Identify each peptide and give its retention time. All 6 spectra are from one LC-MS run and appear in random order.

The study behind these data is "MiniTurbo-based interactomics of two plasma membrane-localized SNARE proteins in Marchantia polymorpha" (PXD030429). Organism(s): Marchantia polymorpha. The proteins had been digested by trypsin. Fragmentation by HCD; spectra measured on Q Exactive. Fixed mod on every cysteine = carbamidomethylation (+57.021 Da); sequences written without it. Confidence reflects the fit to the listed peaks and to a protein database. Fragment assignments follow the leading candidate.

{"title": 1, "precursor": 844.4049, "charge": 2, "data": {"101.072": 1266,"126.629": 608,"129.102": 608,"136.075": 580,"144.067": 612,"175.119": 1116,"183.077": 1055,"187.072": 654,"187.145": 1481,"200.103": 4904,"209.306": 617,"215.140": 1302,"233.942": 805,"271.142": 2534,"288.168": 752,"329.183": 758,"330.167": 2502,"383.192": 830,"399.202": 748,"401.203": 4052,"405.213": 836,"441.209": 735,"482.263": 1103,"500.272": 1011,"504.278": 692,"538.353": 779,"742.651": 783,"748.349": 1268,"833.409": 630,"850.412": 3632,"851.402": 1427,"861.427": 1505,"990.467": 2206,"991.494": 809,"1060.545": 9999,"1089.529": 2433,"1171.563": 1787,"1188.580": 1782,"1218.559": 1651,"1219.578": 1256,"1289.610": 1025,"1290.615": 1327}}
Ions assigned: 101.07: Imm-Q; 175.12: y1; 183.08: b2-NH3; 200.10: b2; 271.14: b3; 330.17: internal VTE; 399.20: b4; 405.21: y3; 504.28: y4; 748.35: y6; 861.43: y7; 990.47: y8; 1089.53: y9; 1289.61: y11; 1290.62: y11 13C
Likeliest peptide: AQAQAEVEIEDVTER
Assignment confidence: 90%
Other contenders: none found
tR = 64.0 min

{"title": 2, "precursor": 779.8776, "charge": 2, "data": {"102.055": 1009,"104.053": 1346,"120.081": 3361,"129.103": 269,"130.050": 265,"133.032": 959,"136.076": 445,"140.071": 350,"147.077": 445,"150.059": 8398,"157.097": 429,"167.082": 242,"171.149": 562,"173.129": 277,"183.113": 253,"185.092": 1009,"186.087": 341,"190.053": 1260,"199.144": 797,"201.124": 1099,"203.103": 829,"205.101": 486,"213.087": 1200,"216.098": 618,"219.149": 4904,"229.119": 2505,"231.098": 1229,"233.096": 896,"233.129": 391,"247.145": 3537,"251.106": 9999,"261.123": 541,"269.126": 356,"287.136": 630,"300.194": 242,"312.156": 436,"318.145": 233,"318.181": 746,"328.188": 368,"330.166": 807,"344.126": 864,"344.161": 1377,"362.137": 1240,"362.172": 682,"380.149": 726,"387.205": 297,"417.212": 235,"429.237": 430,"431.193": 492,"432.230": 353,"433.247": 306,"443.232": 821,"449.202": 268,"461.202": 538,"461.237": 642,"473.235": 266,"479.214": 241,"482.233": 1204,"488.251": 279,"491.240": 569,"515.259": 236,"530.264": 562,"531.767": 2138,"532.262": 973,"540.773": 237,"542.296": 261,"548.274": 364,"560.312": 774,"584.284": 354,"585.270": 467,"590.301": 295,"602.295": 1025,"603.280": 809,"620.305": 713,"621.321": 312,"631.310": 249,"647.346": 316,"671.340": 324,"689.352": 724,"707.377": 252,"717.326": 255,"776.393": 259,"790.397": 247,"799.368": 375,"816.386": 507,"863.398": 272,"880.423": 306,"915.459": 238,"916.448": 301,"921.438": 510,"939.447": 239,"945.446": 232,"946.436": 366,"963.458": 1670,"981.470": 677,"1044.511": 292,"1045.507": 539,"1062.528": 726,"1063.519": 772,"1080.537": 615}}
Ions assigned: 102.06: Imm-E; 104.05: Imm-M; 120.08: Imm-F; 136.08: Imm-Y; 150.06: y1; 157.10: internal SP-CO; 167.08: internal SP-H2O; 171.15: internal VV-CO; 173.13: internal TV-CO; 183.11: internal TV-H2O; 185.09: internal SP; 186.09: internal AN; 199.14: internal VV; 201.12: internal TV; 203.10: internal ET-CO; 213.09: internal ET-H2O; 216.10: internal NT; 219.15: a2; 229.12: internal VE; 231.10: internal ET; 233.10: y2-H2O; 233.13: internal PY-CO; 247.15: b2; 251.11: y2; 261.12: internal PY; 269.13: internal ANT-H2O; 287.14: internal ANT; 300.19: internal TVV; 312.16: internal VET-H2O; 318.18: b3; 328.19: internal VVE; 330.17: internal VET; 344.16: internal PYT-H2O; 362.14: y3-H2O; 362.17: internal PYT; 380.15: y3; 429.24: internal TVVE; 449.20: internal TSPY; 461.20: y4-H2O; 461.24: internal PYTV; 479.21: y4; 515.26: b5-H2O; 560.31: internal PYTVV; 602.30: b6-H2O; 603.28: b6-NH3; 620.31: b6; 689.35: internal PYTVVE; 863.40: b8-NH3; 880.42: b8; 921.44: y8-H2O; 939.45: y8; 963.46: b9-H2O; 981.47: b9; 1062.53: b10-H2O; 1063.52: b10-NH3; 1080.54: b10
Likeliest peptide: FVANTSPYTVVETM
Assignment confidence: 99%
Other contenders: none found
tR = 83.1 min

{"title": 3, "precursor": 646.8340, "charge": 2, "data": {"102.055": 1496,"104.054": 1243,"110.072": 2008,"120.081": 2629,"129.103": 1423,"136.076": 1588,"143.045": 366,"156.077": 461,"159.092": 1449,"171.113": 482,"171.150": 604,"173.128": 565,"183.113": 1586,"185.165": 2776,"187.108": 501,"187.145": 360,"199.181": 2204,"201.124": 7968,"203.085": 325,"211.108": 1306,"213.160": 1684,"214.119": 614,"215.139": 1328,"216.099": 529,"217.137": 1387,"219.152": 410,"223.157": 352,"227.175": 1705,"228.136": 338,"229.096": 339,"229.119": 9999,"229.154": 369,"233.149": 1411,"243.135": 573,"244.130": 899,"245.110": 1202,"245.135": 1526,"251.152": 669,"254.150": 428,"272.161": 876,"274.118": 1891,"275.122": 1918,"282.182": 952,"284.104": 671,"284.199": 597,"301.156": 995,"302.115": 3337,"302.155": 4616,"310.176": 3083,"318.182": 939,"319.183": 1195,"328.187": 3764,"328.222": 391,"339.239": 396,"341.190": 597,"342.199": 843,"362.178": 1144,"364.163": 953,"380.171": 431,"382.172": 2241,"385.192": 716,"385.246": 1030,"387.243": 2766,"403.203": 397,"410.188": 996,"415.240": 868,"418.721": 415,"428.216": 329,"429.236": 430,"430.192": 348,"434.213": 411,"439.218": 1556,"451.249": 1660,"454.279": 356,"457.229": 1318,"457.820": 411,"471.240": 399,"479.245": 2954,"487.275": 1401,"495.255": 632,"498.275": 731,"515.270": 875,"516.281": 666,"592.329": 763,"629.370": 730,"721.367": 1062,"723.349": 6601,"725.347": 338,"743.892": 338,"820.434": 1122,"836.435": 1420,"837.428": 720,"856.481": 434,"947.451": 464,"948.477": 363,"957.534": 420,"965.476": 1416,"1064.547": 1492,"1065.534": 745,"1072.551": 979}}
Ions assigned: 102.06: a1; 104.05: Imm-M; 110.07: Imm-H; 201.12: a2; 211.11: b2-H2O; 229.12: b2; 245.11: y2; 310.18: b3-H2O; 328.19: b3; 362.18: y6++; 364.16: y3-H2O; 382.17: y3; 418.72: y7++; 429.24: a4; 439.22: b4-H2O; 457.23: b4; 479.25: internal PMLH; 495.26: y4; 723.35: y6; 836.44: y7; 965.48: y8; 1064.55: y9
Likeliest peptide: EVVELPMLHPE
Assignment confidence: 99%
Other contenders: none found
tR = 80.4 min

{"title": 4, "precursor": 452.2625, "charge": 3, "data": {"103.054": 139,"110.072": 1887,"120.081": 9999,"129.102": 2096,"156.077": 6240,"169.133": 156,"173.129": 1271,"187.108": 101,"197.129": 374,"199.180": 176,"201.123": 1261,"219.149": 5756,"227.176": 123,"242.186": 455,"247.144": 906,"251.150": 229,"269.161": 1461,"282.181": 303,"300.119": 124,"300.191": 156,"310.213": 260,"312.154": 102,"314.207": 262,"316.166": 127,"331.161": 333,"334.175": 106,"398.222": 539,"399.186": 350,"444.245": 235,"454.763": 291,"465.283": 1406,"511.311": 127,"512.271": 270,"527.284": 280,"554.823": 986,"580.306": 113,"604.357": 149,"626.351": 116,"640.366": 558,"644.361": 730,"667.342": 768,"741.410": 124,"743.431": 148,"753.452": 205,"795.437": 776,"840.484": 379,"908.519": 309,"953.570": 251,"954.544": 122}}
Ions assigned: 110.07: Imm-H; 120.08: Imm-F; 156.08: y1; 169.13: internal PV-CO; 173.13: internal SL-CO; 187.11: internal VS; 197.13: internal PV; 199.18: internal LI-CO; 201.12: internal SL; 219.15: a2; 227.18: internal LI; 242.19: internal IK; 247.14: b2; 251.15: y2-H2O; 269.16: y2; 282.18: internal VSL-H2O; 300.12: internal SDP; 300.19: internal VSL; 310.21: internal PVI; 312.15: internal DPV; 314.21: internal SLI; 316.17: b3-H2O; 331.16: internal KSD; 334.18: b3; 398.22: y7++; 399.19: internal SDPV; 444.25: internal IKSD; 454.76: y8++; 465.28: y4; 511.31: y9++; 554.82: y10++; 580.31: y5; 604.36: y11++; 667.34: y6; 795.44: y7; 908.52: y8
Likeliest peptide: FVSLIKSDPVIH
Assignment confidence: 99%
Other contenders: none found
tR = 69.5 min

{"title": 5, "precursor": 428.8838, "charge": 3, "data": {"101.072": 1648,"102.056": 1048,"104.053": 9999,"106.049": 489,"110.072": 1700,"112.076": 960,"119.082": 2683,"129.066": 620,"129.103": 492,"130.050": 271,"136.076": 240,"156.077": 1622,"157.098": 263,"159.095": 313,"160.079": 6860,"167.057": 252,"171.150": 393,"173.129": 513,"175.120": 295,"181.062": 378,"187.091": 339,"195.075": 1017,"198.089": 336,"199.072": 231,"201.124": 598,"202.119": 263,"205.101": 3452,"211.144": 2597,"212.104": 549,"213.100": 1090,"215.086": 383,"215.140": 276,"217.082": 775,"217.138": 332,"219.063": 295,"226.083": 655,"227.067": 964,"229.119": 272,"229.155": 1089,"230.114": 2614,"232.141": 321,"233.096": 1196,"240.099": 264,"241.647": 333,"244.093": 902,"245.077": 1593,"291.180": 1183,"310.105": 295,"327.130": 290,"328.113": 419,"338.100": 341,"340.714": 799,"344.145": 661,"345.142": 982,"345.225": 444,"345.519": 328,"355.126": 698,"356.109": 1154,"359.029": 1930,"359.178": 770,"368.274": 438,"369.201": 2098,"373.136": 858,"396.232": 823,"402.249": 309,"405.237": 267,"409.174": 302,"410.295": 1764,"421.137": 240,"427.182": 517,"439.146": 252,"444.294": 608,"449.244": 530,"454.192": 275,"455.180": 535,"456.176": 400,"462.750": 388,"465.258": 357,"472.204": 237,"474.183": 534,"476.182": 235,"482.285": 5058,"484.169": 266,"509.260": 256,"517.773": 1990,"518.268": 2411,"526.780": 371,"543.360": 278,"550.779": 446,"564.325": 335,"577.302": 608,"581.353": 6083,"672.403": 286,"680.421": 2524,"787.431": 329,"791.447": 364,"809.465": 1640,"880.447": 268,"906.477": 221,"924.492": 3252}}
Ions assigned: 101.07: Imm-Q; 102.06: Imm-E; 104.05: Imm-M; 110.07: Imm-H; 156.08: y1; 201.12: internal EV-CO; 202.12: internal TQ-CO; 205.10: a2; 212.10: internal TQ-H2O; 213.10: y2; 215.09: b2-H2O; 217.08: internal DE-CO; 227.07: internal DE-H2O; 229.12: internal EV; 230.11: internal TQ; 233.10: b2; 241.65: y4++; 244.09: internal QD; 245.08: internal DE; 291.18: y5++; 327.13: internal TQD-H2O; 340.71: y6++; 344.15: internal DEV; 345.14: internal TQD; 355.13: internal QDE-H2O; 369.20: y3; 373.14: internal QDE; 396.23: y7-H2O++; 405.24: y7++; 462.75: y8++; 465.26: y4-NH3; 472.20: internal QDEV; 474.18: internal TQDE; 476.18: b4; 482.29: y4; 517.77: y9-H2O++; 518.27: y9-NH3++; 526.78: y9++; 564.33: y5-NH3; 577.30: y10++; 581.35: y5; 680.42: y6; 809.47: y7; 906.48: y8-H2O; 924.49: y8
Likeliest peptide: MTQDEVVIRGH
Assignment confidence: 99%
Other contenders: none found
tR = 34.2 min

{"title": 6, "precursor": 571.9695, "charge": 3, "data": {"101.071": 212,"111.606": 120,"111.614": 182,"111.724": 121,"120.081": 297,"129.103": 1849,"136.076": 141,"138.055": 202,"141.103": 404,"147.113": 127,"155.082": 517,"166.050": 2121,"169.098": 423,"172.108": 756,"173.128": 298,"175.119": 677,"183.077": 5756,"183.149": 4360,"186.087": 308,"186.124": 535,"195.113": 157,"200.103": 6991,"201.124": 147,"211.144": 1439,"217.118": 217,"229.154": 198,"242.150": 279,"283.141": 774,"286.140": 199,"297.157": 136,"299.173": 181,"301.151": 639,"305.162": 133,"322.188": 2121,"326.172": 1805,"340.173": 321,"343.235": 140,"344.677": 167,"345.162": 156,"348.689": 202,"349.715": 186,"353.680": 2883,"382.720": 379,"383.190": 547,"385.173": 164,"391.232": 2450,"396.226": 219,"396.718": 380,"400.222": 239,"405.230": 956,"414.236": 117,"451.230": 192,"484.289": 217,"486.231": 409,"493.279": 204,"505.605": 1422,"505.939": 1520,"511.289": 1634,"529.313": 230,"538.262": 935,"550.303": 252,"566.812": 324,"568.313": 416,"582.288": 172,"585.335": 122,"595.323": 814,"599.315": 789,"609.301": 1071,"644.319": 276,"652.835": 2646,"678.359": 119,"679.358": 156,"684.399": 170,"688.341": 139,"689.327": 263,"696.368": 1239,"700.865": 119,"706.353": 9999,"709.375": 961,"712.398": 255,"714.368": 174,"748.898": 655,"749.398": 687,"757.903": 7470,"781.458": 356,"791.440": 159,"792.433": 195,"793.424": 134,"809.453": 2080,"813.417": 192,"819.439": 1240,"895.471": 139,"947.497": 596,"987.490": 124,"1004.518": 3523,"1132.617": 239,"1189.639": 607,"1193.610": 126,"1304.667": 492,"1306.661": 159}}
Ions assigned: 101.07: Imm-Q; 120.08: Imm-F; 141.10: internal PA-CO; 169.10: internal PA; 172.11: a2; 175.12: y1; 183.08: b2-NH3; 183.15: internal PI-CO; 186.09: internal GQ; 186.12: internal GK; 200.10: b2; 211.14: internal PI; 242.15: internal QI; 286.14: internal IDG; 297.16: b3; 299.17: internal GQI; 301.15: internal DGK; 305.16: y2-NH3; 322.19: y2; 326.17: internal PID; 344.68: y6-H2O++; 353.68: y6++; 383.19: internal PIDG; 385.17: internal PASE; 396.23: internal GQIP; 414.24: internal IDGK; 451.23: y3; 505.61: y14+++; 505.94: y14+++ 13C; 511.29: internal PIDGK; 538.26: y4; 566.81: y10++; 568.31: internal PIDGKG; 582.29: b6; 595.32: y11++; 609.30: y5; 644.32: y12-NH3++; 652.84: y12++; 688.34: y6-H2O; 689.33: y6-NH3; 700.87: y13-NH3++; 706.35: y6; 709.38: y13++; 748.90: y14-H2O++; 749.40: b8-H2O; 757.90: y14++; 813.42: y15-NH3++; 819.44: y7; 895.47: b9; 947.50: y8; 987.49: y9-NH3; 1004.52: y9; 1132.62: y10; 1189.64: y11; 1304.67: y12
Likeliest peptide: AQPIDGKGQIPASEFR
Assignment confidence: 99%
Other contenders: none found
tR = 52.0 min